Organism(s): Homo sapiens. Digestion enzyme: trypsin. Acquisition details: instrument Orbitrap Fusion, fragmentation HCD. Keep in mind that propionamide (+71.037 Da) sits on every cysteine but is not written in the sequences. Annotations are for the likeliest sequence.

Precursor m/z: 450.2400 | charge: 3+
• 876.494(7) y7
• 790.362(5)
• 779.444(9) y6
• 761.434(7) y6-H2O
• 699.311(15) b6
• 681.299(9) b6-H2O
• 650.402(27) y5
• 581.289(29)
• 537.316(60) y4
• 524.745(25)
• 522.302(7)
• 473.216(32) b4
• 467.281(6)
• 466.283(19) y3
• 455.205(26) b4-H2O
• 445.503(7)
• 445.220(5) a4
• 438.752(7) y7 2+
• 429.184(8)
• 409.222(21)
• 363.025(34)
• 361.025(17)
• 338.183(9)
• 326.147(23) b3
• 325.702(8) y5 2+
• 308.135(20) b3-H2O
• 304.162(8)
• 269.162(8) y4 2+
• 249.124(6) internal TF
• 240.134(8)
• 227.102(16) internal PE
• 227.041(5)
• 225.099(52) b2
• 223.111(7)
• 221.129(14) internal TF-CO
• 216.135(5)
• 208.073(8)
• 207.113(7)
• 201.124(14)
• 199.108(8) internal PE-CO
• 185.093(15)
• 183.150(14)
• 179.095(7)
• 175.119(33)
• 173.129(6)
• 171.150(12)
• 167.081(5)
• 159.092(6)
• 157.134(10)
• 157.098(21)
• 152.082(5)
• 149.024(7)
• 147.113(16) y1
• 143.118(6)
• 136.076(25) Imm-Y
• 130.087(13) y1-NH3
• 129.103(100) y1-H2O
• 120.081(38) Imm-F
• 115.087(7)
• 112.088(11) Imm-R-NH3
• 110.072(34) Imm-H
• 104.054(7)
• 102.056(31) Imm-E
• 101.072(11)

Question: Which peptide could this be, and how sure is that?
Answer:
1. SHTFPELAYRK | 99%

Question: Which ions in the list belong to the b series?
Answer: b2, b3, b4 and b6.

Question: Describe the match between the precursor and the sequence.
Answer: Calculated m/z 450.2385 implies an error of +3.4 ppm.

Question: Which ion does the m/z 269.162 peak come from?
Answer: What appears at m/z 269.162 is y4 2+, namely the last 4 residues (AYRK), charge 2+.